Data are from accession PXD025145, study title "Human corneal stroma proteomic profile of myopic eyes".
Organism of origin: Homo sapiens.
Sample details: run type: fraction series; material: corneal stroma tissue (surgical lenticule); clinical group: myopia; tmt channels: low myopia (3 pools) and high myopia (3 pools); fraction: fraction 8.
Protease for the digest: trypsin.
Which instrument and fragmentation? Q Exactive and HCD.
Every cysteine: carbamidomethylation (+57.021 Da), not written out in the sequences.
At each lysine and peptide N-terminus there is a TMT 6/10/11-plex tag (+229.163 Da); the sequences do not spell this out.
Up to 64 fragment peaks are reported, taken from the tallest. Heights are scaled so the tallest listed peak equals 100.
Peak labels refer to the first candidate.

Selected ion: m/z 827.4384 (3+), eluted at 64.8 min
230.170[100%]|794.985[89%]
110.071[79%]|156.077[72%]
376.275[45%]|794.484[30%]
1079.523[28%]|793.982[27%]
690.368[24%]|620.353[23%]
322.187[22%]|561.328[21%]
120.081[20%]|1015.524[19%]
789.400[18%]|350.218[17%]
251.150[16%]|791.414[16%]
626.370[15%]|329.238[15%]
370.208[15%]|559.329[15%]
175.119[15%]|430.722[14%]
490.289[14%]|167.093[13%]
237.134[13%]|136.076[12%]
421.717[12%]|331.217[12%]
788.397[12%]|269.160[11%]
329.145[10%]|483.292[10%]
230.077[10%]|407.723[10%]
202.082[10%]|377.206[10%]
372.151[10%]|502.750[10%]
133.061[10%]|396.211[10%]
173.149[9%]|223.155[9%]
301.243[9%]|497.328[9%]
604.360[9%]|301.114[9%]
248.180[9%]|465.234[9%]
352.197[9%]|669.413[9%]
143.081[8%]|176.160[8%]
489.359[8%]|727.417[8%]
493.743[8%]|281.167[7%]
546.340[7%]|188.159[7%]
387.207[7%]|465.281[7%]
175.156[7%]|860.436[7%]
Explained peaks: 110.071 -> imm H, 156.077 -> y1, 202.082 -> internal SGG, 230.170 -> intact tag, 251.150 -> y2-H2O, 269.160 -> y2, 301.114 -> internal AND, 329.145 -> internal NDV, 350.218 -> internal IVH, 352.197 -> y3-H2O, 370.208 -> y3, 372.151 -> internal AAND, 377.206 -> b1, 465.281 -> y4-H2O, 483.292 -> y4, 490.289 -> b2, 497.328 -> b3-CH4SO, 561.328 -> b3, 620.353 -> y5, 626.370 -> b4-CH4SO, 690.368 -> b4, 727.417 -> b5-CH4SO, 791.414 -> b5, 860.436 -> b6-H2O, 1015.524 -> b9-CH4SO, 1079.523 -> b9
Sequences that fit: {"M[+15.9949]IAETSSGGVAANDVIVHITLH": 0.99}
Explained intensity: 50%
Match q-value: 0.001
Specificity: one end was not made by the enzyme
Order not shown by the fragments: S6-G9, V10-V17